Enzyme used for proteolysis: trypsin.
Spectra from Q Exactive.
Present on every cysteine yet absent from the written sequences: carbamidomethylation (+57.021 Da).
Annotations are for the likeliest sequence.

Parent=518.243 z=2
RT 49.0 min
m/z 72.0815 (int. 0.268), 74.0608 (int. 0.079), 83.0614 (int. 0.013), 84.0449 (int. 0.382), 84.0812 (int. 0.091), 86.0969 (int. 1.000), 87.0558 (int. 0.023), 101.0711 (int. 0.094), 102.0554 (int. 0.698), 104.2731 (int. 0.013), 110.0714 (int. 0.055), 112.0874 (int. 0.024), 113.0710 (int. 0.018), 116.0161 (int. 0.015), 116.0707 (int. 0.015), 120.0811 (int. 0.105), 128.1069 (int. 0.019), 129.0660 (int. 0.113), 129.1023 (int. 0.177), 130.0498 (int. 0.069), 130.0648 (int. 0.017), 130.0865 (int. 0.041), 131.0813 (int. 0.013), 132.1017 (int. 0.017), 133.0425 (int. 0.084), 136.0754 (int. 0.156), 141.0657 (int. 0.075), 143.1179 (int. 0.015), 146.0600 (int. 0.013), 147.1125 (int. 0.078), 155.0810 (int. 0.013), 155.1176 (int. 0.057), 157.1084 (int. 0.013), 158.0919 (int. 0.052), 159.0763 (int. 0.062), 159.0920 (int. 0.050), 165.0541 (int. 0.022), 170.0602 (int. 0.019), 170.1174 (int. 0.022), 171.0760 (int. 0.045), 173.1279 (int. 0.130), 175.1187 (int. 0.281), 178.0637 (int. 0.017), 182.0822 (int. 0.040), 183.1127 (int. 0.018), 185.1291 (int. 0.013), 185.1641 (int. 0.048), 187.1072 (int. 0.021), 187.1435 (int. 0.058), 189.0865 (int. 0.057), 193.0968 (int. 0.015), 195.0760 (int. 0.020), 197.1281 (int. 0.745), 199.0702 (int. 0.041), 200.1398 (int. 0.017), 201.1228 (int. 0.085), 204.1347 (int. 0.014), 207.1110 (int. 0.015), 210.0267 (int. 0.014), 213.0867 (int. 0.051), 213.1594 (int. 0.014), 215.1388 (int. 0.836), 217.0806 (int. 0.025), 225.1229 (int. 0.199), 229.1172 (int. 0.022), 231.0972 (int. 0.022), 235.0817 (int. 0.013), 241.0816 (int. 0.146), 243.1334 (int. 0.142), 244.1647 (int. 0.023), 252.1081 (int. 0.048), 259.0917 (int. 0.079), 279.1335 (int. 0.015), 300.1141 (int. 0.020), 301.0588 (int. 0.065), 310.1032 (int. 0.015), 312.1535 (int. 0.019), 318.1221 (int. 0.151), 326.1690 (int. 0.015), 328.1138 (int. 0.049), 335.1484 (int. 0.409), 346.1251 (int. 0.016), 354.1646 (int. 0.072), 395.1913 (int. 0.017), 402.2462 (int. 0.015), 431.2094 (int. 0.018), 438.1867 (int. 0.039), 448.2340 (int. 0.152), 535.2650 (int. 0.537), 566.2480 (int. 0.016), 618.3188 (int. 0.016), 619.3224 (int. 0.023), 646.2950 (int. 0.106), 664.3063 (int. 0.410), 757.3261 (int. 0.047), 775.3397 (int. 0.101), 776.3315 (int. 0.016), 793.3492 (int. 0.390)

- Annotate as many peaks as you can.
  175.1187 y1, 335.1484 y2, 448.2340 y3, 535.2650 y4, 664.3063 y5, 793.3492 y6, 243.1334 b2, 157.1084 y1-H2O, 158.0919 y1-NH3, 318.1221 y2-NH3, 431.2094 y3-NH3, 646.2950 y5-H2O, 775.3397 y6-H2O, 225.1229 b2-H2O, 354.1646 b3-H2O, 102.0554 a1, 215.1388 a2, 173.1279 SI-CO internal, 183.1127 SI-H2O internal, 189.0865 ES-CO internal, 199.0702 ES-H2O internal, 201.1228 SI internal, 217.0806 ES internal, 231.0972 EE-CO internal, 241.0816 EE-H2O internal, 259.0917 EE internal, 328.1138 EES-H2O internal, 346.1251 EES internal, 84.0449 imm(E-H2O), 86.0969 imm(L/I), 112.0874 imm(R-NH3), 133.0425 imm(C(cam))

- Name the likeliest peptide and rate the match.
  1. ELEESICR: near certain